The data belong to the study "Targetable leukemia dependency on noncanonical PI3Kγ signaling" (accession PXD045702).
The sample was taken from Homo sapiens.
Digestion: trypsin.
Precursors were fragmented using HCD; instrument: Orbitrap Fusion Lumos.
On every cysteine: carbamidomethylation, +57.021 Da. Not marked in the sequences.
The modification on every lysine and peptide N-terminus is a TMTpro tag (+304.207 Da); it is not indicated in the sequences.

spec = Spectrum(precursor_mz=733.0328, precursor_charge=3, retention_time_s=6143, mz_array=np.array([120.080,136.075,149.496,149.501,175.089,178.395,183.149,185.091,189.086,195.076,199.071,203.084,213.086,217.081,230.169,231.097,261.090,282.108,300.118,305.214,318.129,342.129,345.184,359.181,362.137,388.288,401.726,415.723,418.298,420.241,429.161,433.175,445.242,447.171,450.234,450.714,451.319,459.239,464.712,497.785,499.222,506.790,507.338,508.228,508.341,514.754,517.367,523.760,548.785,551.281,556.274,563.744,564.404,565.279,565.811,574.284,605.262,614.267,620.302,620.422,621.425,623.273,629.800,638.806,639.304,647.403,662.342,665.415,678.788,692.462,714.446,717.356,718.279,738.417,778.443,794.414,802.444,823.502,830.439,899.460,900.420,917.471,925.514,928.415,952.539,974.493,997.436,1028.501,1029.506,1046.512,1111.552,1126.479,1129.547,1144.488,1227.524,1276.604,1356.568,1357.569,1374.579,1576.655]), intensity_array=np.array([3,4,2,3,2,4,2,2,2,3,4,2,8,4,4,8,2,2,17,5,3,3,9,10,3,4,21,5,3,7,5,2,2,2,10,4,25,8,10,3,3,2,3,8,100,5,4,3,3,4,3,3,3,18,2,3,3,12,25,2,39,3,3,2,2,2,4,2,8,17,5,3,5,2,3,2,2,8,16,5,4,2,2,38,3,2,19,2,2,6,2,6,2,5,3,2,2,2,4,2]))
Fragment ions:
* 451.319 = y1
* 508.341 = y2
* 621.425 = y3
* 692.462 = y4
* 823.502 = y5
* 952.539 = y6
* 420.241 = b1
* 551.281 = b2
* 718.279 = b3
* 928.415 = b5
* 1144.488 = b7
* 1374.579 = b9
* 1576.655 = b11
* 620.302 = b3-H3PO4
* 717.356 = b4-H3PO4
* 830.439 = b5-H3PO4
* 917.471 = b6-H3PO4
* 997.436 = b6-H2O
* 1046.512 = b7-H3PO4
* 1126.479 = b7-H2O
* 1227.524 = b8-H2O
* 1276.604 = b9-H3PO4
* 1356.568 = b9-H2O
* 900.420 = a5
* 175.089 = MA-CO internal
* 189.086 = SE-CO internal
* 199.071 = SE-H2O internal
* 203.084 = MA internal
* 213.086 = ET-H2O internal
* 217.081 = SE internal
* 231.097 = ET internal
* 261.090 = EM internal
* 300.118 = SET-H2O internal
* 318.129 = SET internal
* 362.137 = TEM internal
* 433.175 = TEMA internal
* 447.171 = SETE internal
* 305.214 = cleaved tag
* 1357.569 = b9-H2O+i
Sequence: DMS[Phospho]PLSETEMALGK
Posterior probability: 99%
Other possibilities: -
PTMs: phosphorylation on S3; Bond coverage: 11 of 13; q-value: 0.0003; Organism: Homo sapiens